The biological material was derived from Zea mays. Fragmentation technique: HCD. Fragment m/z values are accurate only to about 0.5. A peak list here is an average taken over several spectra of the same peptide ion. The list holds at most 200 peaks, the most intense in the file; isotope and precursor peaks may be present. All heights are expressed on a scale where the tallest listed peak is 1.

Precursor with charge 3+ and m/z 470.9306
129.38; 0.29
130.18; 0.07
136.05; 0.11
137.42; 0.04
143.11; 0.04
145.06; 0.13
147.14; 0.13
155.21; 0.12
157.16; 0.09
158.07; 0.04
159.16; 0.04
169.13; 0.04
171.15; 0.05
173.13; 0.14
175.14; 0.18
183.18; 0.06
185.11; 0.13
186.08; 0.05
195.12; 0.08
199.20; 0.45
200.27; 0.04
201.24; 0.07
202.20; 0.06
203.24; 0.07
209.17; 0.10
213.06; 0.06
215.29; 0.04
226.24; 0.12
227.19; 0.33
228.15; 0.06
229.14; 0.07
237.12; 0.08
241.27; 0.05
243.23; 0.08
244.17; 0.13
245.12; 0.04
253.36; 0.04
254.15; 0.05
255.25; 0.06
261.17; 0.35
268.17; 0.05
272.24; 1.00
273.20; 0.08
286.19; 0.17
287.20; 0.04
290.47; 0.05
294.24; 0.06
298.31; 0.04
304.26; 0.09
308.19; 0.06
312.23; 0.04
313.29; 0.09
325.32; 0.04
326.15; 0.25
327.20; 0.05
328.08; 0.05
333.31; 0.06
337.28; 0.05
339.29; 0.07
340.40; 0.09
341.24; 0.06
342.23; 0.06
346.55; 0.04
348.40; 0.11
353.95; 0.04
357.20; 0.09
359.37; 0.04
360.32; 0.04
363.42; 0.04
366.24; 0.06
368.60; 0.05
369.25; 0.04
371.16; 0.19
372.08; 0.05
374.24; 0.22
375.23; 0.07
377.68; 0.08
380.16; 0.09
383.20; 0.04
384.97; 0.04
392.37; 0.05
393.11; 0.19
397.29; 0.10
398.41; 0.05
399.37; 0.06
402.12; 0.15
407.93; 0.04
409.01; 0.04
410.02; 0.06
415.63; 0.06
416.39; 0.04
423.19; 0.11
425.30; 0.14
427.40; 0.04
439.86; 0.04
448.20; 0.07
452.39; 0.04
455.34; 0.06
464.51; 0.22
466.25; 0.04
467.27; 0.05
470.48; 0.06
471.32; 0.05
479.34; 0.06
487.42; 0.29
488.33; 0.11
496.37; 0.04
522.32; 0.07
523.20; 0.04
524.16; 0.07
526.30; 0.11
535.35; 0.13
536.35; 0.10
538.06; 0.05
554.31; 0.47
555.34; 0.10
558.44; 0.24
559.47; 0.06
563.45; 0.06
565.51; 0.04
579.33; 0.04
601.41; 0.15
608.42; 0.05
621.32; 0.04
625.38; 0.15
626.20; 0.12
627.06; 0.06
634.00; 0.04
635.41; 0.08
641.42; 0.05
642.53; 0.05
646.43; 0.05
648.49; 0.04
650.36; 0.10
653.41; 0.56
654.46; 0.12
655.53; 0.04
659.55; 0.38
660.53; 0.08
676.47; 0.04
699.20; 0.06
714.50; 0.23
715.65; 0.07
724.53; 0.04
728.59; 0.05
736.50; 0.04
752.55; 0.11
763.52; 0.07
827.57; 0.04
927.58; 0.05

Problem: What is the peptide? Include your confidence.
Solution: MGHVEVVTALLNK
Confidence: 0.99

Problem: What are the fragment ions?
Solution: 147.14 y1 | 244.17 y2-NH3 or y4^2 | 261.17 y2 | 326.15 b3 | 374.24 y3 | 375.23 y3+i | 397.29 a4 | 425.30 b4 | 487.42 y4 | 488.33 y4+i | 526.30 a5 | 554.31 b5 | 555.34 b5+i | 558.44 y5 | 559.47 y5+i | 653.41 b6 | 654.46 b6+i | 659.55 y6 | 660.53 y6+i | 752.55 b7

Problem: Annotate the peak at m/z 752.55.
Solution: At m/z 752.55 the ion is b7, which denotes the first 7 residues (MGHVEVV), charge 1+.

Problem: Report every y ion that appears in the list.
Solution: y1, y2, y3, y4, y5 and y6.